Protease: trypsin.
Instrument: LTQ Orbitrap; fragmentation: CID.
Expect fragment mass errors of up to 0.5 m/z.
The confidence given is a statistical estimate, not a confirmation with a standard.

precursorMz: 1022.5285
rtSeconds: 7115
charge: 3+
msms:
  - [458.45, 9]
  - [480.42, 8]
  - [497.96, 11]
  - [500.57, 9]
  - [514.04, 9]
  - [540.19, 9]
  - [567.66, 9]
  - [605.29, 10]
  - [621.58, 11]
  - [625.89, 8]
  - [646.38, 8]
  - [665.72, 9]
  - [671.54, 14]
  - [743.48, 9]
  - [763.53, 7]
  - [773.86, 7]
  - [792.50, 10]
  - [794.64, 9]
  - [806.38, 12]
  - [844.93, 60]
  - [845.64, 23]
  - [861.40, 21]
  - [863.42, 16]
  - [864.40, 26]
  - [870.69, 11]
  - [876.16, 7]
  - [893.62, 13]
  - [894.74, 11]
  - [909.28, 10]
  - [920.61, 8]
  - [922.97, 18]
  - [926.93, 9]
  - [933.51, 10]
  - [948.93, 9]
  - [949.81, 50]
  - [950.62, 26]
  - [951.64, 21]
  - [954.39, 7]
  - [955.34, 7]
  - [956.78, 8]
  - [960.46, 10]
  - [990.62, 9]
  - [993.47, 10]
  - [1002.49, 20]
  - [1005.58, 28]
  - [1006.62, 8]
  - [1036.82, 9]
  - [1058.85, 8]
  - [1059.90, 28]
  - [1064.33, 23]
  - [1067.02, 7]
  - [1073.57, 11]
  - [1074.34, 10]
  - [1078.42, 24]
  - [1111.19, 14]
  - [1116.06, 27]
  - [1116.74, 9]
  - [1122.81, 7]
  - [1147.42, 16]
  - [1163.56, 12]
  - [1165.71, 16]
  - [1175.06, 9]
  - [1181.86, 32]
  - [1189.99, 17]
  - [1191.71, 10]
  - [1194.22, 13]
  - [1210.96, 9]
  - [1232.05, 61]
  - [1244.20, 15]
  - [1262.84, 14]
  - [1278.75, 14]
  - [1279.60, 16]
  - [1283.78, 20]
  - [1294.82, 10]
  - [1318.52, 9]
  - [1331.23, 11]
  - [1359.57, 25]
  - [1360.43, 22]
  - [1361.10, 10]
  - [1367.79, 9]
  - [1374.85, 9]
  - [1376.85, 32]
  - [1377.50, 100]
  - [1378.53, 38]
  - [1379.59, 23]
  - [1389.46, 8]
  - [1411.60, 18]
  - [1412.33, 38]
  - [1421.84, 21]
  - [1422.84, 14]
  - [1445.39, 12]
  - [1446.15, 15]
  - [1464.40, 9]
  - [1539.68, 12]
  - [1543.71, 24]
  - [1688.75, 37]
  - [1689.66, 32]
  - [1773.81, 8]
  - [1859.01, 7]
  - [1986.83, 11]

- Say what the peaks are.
  773.86 -> b15^2; 792.50 -> y8; 844.93 -> y17^2; 863.42 -> y9; 1058.85 -> b20^2 or y21^2; 1064.33 -> b10; 1078.42 -> y11; 1147.42 -> b11-H2O; 1191.71 -> y12; 1232.05 -> y24^2; 1283.78 -> b24^2; 1359.57 -> b13-H2O; 1360.43 -> b13-H2O M+1; 1377.50 -> b13; 1378.53 -> b13 M+1; 1411.60 -> b28^2; 1421.84 -> y14; 1422.84 -> y14 M+1; 1688.75 -> y17; 1689.66 -> y17 M+1; 1773.81 -> b17

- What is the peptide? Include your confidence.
  STTGEKTMLDTLVPAVETLKSAYEGGAAPK (99%)

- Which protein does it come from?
  phosphoenolpyruvate--glycerone phosphotransferase (dhaL, A0A4V1GM94), residues 129 to 158.

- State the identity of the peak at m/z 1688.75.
  The signal at m/z 1688.75 is annotated y17: the last 17 residues (PAVETLKSAYEGGAAPK), charge 1+.

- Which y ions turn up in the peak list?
  y8, y9, y11, y12, y14, y17 and y24.

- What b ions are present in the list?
  b10, b13, b15, b17, b24 and b28.